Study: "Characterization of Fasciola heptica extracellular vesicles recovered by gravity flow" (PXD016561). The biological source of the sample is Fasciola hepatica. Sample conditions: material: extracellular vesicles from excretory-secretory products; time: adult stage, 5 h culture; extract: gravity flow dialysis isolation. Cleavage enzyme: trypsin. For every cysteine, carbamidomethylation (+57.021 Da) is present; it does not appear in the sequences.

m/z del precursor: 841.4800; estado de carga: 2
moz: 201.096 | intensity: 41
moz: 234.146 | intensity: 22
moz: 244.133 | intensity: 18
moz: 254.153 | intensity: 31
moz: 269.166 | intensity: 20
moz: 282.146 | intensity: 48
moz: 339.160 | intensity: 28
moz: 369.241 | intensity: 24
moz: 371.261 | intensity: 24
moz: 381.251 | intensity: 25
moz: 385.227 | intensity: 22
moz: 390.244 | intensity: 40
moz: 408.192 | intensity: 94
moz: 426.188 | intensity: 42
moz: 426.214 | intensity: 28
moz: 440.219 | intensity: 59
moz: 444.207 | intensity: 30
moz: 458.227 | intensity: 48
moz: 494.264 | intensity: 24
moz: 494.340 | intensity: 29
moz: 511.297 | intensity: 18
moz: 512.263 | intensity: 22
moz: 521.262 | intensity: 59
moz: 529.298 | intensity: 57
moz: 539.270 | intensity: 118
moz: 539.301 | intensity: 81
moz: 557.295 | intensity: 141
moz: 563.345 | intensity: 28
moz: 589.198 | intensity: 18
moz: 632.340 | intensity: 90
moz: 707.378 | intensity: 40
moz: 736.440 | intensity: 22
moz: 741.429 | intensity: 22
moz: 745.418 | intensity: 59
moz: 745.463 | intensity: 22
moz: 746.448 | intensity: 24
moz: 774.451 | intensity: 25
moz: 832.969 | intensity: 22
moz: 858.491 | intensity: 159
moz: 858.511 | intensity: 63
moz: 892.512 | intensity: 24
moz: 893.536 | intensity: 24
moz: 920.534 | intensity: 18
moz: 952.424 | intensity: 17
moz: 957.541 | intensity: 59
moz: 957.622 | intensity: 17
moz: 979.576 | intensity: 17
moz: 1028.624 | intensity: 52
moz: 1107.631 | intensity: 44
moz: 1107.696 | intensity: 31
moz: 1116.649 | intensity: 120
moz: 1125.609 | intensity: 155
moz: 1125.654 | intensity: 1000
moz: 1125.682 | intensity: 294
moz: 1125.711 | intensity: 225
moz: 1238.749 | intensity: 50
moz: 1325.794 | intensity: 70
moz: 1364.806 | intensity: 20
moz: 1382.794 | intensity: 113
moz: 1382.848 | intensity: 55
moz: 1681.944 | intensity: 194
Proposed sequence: EAVGSLPAVLLNQGVSK [99%]
Modified residues: none
Calculated monoisotopic mass: 1680.9410 Da
Precursor error: +2.6 ppm
Bonds covered: 10 of 16
Taxon: Fasciola hepatica
Residues whose order the peaks leave open: E1-A2, A8-V9, N12-V15, S16-K17
Peak annotations:
  234.146 y2
  282.146 b3-H2O
  339.160 b4-H2O
  381.251 internal-LPAV
  444.207 b5
  529.298 a6
  557.295 b6
  563.345 y11++
  632.340 y6
  707.378 b8-H2O
  741.429 y15++
  745.418 y7
  832.969 parent-NH3++
  858.511 y8
  1028.624 y10
  1107.631 y11-H2O
  1125.654 y11
  1238.749 y12
  1325.794 y13
  1364.806 y14-H2O
  1382.794 y14
  1681.944 parent